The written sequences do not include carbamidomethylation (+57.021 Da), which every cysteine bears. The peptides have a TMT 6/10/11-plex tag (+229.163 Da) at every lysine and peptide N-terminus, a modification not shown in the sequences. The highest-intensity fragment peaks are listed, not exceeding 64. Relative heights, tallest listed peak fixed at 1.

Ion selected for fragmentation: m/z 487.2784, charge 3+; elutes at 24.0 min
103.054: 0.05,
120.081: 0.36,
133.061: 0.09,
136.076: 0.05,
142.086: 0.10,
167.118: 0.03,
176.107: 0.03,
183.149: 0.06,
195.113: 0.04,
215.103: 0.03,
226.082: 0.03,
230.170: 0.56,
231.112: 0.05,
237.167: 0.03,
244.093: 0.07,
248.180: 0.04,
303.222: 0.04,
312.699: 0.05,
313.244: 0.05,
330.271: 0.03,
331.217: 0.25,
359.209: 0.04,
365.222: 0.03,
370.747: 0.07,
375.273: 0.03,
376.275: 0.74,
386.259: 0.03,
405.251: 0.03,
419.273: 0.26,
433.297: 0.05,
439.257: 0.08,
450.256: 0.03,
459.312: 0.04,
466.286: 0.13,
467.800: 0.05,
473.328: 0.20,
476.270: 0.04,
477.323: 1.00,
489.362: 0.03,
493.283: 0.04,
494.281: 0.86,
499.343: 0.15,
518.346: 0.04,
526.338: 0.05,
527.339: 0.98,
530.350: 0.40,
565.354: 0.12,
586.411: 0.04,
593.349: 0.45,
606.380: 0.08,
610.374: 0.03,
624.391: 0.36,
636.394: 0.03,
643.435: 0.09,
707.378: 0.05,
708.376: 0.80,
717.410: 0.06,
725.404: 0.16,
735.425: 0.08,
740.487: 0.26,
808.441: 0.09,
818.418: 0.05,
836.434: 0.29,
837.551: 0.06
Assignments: y2 (477.323), b2 (494.281), b4 (708.376), y1 (376.275), tag ion (230.170), b3 (593.349), y3 (624.391), Imm-F (120.081), b5 (836.434), b1 (331.217), a2 (466.286), a3 (565.354), a5 (808.441), y3-H2O (606.380), y4-NH3 (735.425), int DQ (244.093), b5-H2O (818.418), Imm-Y (136.076), y3²⁺ (312.699), b2-H2O (476.270), y2-H2O (459.312), a1 (303.222), int VD (215.103)
Ranking: {"TYVDQFTK": 0.99}
Mods: only the fixed ones; Matched intensity: 62%; Bond coverage: 7 of 7

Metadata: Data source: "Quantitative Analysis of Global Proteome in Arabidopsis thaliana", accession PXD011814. Source species: Arabidopsis thaliana. The sample: material: seedling. Digested with trypsin. Which instrument and fragmentation? Q Exactive and HCD.